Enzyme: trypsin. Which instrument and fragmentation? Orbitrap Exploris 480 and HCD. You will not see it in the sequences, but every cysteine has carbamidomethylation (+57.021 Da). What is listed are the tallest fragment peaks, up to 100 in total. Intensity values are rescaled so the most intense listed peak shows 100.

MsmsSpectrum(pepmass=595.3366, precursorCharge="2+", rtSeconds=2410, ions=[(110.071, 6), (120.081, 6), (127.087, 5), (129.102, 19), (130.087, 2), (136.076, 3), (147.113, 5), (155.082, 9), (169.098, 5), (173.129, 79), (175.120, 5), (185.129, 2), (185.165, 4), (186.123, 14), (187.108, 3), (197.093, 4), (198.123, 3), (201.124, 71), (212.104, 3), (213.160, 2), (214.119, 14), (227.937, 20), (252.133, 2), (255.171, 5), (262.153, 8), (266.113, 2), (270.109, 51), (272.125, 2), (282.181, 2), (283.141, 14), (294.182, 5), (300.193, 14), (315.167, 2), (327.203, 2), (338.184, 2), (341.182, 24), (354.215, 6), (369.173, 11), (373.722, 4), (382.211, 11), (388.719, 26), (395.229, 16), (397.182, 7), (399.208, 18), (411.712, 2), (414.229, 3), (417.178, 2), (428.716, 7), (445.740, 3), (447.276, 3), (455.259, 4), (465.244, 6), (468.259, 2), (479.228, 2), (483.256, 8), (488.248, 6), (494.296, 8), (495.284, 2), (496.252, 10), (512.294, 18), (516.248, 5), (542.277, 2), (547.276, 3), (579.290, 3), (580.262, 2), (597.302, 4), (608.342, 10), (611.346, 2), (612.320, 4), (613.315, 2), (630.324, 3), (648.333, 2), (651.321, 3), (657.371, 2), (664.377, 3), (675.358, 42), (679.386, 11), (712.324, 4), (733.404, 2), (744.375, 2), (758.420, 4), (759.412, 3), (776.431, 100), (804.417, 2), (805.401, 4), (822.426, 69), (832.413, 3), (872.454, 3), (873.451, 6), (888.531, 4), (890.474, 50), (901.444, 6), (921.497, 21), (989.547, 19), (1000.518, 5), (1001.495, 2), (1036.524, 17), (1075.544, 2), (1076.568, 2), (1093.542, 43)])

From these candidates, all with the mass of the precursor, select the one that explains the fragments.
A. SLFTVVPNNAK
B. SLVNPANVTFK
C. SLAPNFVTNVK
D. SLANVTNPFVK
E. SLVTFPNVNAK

Candidate B: SLVNPANVTFK. b and y ions with a match: 3 for A, 13 for B, 5 for C, 3 for D and 7 for E.

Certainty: 0.99
Interpreted peaks:
imm(F): 120.081
y1-H2O+: 129.102
y1-NH3+: 130.087
y1+: 147.113
PA internal: 169.098
a2+: 173.129
LV-CO internal: 185.165
VN-CO internal: 186.123
b2+: 201.124
NP internal: 212.104
LV internal: 213.160
VN internal: 214.119
b3-H2O+: 282.181
NPA internal: 283.141
y2+: 294.182
b3+: 300.193
NVT internal: 315.167
LVN internal: 327.203
VNPA internal: 382.211
y7++: 388.719
y3+: 395.229
NPAN internal: 397.182
y8++: 445.740
PANVT internal: 483.256
y4+: 494.296
y5+: 608.342
PANVTF internal: 630.324
y6+: 679.386
y7-H2O+: 758.420
y7-NH3+: 759.412
y7+: 776.431
y8-H2O+: 872.454
y8-NH3+: 873.451
y8+: 890.474
y9+: 989.547